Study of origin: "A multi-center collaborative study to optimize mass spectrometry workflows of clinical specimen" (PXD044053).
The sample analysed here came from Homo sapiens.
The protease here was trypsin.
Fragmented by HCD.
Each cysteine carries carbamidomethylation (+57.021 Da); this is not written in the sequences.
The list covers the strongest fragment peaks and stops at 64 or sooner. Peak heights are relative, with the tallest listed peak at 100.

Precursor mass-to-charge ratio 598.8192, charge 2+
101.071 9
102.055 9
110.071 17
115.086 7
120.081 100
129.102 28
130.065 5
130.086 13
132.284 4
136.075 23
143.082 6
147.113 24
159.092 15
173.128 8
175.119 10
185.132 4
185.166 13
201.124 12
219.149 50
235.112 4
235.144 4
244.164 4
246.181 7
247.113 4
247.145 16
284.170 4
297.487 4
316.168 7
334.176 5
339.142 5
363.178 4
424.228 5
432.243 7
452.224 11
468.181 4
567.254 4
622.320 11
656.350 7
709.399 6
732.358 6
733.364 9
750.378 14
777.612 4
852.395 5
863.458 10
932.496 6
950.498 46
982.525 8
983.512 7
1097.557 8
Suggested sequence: VFSLQW(kyn)GEVK
Match probability: 90%
Molecular formula: C56H85N13O16 | Precursor error: +0.1 ppm | Species: Homo sapiens
Marked peaks: Imm-Q at 101.07; Imm-E at 102.06; Imm-F at 120.08; y1-H2O+ at 129.10; y1-NH3+ at 130.09; y1+ at 147.11; Imm-W at 159.09; int(SL-CO) at 173.13; int(SL) at 201.12; a2+ at 219.15; y2+ at 246.18; b2+ at 247.15; b3-H2O+ at 316.17; b3+ at 334.18; y4+ at 432.24; y5+ at 622.32; y6+ at 750.38; y7+ at 863.46; y8+ at 950.50; y9+ at 1097.56